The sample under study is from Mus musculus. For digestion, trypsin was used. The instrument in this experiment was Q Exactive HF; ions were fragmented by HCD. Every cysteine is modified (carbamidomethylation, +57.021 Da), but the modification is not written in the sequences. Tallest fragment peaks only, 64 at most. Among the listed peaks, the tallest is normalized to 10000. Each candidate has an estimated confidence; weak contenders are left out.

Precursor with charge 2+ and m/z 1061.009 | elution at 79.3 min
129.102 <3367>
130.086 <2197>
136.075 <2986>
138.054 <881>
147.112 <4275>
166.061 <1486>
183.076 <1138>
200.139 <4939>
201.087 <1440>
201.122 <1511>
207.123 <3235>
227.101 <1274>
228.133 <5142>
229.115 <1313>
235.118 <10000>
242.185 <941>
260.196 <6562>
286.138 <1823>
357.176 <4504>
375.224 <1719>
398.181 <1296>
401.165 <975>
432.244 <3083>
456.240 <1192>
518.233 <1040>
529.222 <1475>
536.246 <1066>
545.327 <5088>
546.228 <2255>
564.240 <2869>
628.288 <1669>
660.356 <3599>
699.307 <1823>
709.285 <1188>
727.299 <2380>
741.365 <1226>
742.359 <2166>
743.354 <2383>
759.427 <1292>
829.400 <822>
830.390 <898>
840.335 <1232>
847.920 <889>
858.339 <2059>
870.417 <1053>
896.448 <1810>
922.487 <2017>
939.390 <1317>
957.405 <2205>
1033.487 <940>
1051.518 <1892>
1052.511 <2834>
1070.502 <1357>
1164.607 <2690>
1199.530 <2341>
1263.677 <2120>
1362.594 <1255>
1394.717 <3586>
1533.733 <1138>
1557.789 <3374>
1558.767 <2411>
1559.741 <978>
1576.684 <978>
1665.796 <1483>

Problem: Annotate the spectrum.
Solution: y1-H2O (129.102); y1-NH3 (130.086); imm Y (136.075); y1 (147.112); b2-H2O (183.076); b2 (201.087); internal DL-CO (201.122); internal PH-CO (207.123); internal EP (227.101); internal DL (229.115); internal PH (235.118); y2-H2O (242.185); y2 (260.196); internal DLG (286.138); y3 (375.224); internal PHY (398.181); internal DLGD (401.165); y4 (432.244); internal PHYM (529.222); a5 (536.246); y5 (545.327); b5-H2O (546.228); b5 (564.240); internal PHYMV (628.288); y6 (660.356); a6 (699.307); b6-H2O (709.285); b6 (727.299); y7 (759.427); b7-H2O (840.335); y14^2+ (847.920); b7 (858.339); y15^2+ (896.448); y8 (922.487); b8-H2O (939.390); b8 (957.405); y9 (1051.518); parent-NH3^2+ (1052.511); b9 (1070.502); y10 (1164.607); b10 (1199.530); y11 (1263.677); b11 (1362.594); y12 (1394.717); y13 (1557.789); b13 (1576.684)

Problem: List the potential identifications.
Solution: EAEPHYMVLEYVDLGDLK (confidence 0.99)